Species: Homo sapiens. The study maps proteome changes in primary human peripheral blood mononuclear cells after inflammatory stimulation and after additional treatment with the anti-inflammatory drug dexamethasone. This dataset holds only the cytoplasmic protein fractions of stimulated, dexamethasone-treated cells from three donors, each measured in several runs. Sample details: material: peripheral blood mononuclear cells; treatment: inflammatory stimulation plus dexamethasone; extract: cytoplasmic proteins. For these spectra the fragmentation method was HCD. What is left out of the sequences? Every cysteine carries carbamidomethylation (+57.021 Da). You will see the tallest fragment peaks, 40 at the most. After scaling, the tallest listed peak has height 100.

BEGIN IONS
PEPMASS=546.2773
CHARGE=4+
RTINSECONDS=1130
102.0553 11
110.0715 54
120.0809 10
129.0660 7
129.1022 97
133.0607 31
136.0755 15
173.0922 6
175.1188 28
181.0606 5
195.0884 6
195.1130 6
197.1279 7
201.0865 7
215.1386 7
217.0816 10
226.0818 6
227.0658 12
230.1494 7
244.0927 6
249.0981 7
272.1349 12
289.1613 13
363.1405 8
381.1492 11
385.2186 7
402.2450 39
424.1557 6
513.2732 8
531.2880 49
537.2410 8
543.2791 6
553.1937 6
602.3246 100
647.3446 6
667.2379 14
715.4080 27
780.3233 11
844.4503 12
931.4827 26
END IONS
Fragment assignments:
| m/z | ion |
|---|---|
| 102.0553 | imm. E |
| 110.0715 | imm. H |
| 173.0922 | internal-AE-CO |
| 175.1188 | y1+ |
| 195.0884 | internal-HG |
| 201.0865 | internal-AE |
| 217.0816 | internal-SE |
| 226.0818 | b2-H2O+ |
| 227.0658 | b2-NH3+ |
| 230.1494 | internal-TK |
| 244.0927 | b2+ |
| 272.1349 | y2-NH3+ |
| 289.1613 | y2+ |
| 363.1405 | b3-H2O+ |
| 381.1492 | b3+ |
| 385.2186 | y3-NH3+ |
| 402.2450 | y3+ |
| 424.1557 | internal-HGDN |
| 513.2732 | y4-H2O+ |
| 531.2880 | y4+ |
| 553.1937 | b5+ |
| 602.3246 | y5+ |
| 667.2379 | b6+ |
| 715.4080 | y6+ |
| 780.3233 | b7+ |
| 844.4503 | y7+ |
| 931.4827 | y8+ |
Top hit: DQHGDNLKNTKSEIAELNR
P(correct): 99%
Modifications: none; Chemical formula: C89H148N30O34; Error: +1.2 ppm; Share of listed intensity explained: 70%; Protein: Keratin, type II cytoskeletal 4 (KRT4, P19013); Order taken from the database: D1-Q2, G4-D5, K8-K11